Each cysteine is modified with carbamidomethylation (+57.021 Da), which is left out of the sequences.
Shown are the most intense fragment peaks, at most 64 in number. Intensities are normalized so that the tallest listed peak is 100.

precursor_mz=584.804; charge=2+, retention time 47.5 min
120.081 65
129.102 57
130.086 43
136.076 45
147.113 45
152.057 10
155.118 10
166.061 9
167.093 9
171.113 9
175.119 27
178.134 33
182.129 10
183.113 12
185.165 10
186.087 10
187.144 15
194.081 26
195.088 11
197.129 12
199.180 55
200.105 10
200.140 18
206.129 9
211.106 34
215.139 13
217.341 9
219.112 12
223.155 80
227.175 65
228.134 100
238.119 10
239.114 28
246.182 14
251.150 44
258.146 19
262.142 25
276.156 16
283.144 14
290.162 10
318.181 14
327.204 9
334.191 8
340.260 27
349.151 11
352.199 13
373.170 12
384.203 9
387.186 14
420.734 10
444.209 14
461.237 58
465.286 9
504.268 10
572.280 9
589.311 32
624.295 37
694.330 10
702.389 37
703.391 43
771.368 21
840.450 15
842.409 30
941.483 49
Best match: VQVAFYGQEK (prob. 0.99)
Molecular formula: C54H81N13O16
Theoretical neutral mass: 1167.5924 Da
Cleavages seen: 7 of 9
Neutral mass: 1167.593 Da
Ion assignments:
| m/z | ion |
|---|---|
| 120.081 | imm F |
| 129.102 | y1-H2O |
| 130.086 | y1-NH3 |
| 136.076 | imm Y |
| 147.113 | y1 |
| 200.140 | a2 |
| 211.106 | b2-NH3 |
| 228.134 | b2 |
| 258.146 | y2-H2O |
| 276.156 | y2 |
| 318.181 | internal-VAF |
| 327.204 | b3 |
| 349.151 | internal-YGQ |
| 387.186 | y3-NH3 |
| 444.209 | y4-NH3 |
| 461.237 | y4 |
| 624.295 | y5 |
| 771.368 | y6 |
| 842.409 | y7 |
| 941.483 | y8 |

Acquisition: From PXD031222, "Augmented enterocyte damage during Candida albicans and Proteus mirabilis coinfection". Species listed for the study: Candida albicans and Proteus mirabilis HI4320. The enzyme used for digestion was trypsin. Measurements were performed with Q Exactive HF as the instrument.